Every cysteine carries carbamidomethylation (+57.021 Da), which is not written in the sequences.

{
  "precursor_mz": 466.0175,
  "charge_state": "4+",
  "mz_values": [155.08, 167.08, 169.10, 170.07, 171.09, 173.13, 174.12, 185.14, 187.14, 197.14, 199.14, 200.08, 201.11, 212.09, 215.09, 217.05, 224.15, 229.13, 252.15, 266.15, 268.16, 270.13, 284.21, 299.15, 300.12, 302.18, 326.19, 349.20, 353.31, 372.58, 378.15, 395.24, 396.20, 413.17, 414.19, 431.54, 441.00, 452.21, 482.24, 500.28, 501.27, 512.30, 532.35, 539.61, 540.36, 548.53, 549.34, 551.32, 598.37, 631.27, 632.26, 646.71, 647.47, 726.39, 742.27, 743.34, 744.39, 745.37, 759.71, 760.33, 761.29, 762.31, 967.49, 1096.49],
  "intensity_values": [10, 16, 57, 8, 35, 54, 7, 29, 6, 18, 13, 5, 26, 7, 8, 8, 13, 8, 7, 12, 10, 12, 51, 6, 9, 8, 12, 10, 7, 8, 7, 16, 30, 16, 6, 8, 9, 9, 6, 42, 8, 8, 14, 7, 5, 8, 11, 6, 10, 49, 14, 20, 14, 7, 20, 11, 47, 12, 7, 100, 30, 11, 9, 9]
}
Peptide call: SLTPAVPVESK[Label:13C(6)15N(2)]PDK[Label:13C(6)15N(2)]PSGK[Label:13C(6)15N(2)]
Match probability: 99%
PTMs: a heavy SILAC label on K11, a heavy SILAC label on K14 and a heavy SILAC label on K18; Molecular formula: C63[13C]18H137N15[15N]6O27; Theoretical neutral mass: 1860.0419 Da; Cleavages seen: 13 of 17; Source protein: Calpastatin (CAST, P20810); Precursor neutral mass: 1860.041 Da; Order not shown by the fragments: S1-L2, P4-V6, P12-D13
Marked peaks: 155.08 -> y(1) +K[Label:13C(6)15N(2)], 212.09 -> y(2) +G, 299.15 -> y(3) +S, 396.20 -> y(4) +P, 532.35 -> y(5) +K[Label:13C(6)15N(2)], 744.39 -> y(7) +PD, 441.00 -> y(8)++ +K[Label:13C(6)15N(2)], 967.49 -> y(9) +S, 1096.49 -> y(10) +E, 598.37 -> y(11)++ +V, 646.71 -> y(12)++ +P, 201.11 -> b(2) +SL, 302.18 -> b(3) +T, 378.15 -> y(4)-H2O, 726.39 -> y(7)-H2O, 284.21 -> b(3)-H2O, 452.21 -> b(5)-H2O, 551.32 -> b(6)-H2O, 173.13 -> a(2), 745.37 -> y(7) iso1

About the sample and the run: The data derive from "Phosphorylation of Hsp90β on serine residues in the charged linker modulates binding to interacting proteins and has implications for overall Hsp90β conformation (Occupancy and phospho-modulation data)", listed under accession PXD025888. The biological material was derived from Homo sapiens. Instrument = Orbitrap Fusion. Expect fragment mass errors of up to 0.5 m/z.